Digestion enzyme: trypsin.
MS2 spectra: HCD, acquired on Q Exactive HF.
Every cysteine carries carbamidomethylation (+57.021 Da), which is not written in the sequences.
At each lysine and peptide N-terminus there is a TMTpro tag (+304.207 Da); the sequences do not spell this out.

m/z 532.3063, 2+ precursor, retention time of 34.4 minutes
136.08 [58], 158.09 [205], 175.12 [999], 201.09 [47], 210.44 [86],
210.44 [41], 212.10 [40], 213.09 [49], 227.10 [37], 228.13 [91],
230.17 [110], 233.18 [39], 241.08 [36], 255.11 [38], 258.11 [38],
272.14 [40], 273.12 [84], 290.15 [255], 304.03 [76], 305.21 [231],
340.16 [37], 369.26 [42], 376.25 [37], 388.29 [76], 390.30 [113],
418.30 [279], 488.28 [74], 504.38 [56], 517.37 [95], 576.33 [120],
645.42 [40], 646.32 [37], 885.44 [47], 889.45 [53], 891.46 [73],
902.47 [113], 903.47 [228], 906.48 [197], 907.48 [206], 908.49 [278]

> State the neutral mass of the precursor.
Take the m/z, subtract 1.00728, multiply what remains by 2, and you get 1062.598 Da.

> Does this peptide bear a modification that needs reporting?
No.

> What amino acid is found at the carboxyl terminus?
Arginine (R).

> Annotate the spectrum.
175.12  y(1)
488.28  y(4)
376.25  b(1)
576.33  b(3)
158.09  y(1)-NH3
305.21  whole tag

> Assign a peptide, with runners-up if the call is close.
AAEIAER
Estimated confidence: 85%
Close rivals: anything else, 15%

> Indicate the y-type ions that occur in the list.
y1 and y4.

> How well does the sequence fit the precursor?
Computed m/z 532.3070, giving -1.3 ppm error.

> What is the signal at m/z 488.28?
m/z 488.28 is y(4): the last 4 residues (IAER), charge 1+.

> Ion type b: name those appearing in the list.
b1 and b3.